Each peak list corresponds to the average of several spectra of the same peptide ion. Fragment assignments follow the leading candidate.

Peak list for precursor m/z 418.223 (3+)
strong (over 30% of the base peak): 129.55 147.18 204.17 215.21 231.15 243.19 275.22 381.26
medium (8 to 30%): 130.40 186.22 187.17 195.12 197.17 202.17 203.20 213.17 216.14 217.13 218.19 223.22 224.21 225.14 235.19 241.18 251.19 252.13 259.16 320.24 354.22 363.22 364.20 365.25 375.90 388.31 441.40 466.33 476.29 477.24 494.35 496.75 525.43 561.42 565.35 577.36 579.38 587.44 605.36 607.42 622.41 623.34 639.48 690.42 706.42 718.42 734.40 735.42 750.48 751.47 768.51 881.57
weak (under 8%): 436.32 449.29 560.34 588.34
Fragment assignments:
147.18,y1
186.22,y2-H2O
204.17,y2
215.21,a2
225.14,b2-H2O
243.19,b2
275.22,y3
320.24,y6 2+
354.22,b3-H2O
388.31,y4
441.40,y8 2+
525.43,y5 or b9 2+
622.41,y6-NH3
639.48,y6
768.51,y7
881.57,y8
Suggested sequence: IEELENHIAGK
Chance of being right: 0.99
Molecular formula: C54H89N15O19
Bonds covered: 8 of 10
Residues the ladder does not order: I1-E2, N6-H7

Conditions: Sampled organism(s): Zea mays. MS2 fragmentation method: HCD. Fragment m/z values are accurate only to about 0.5.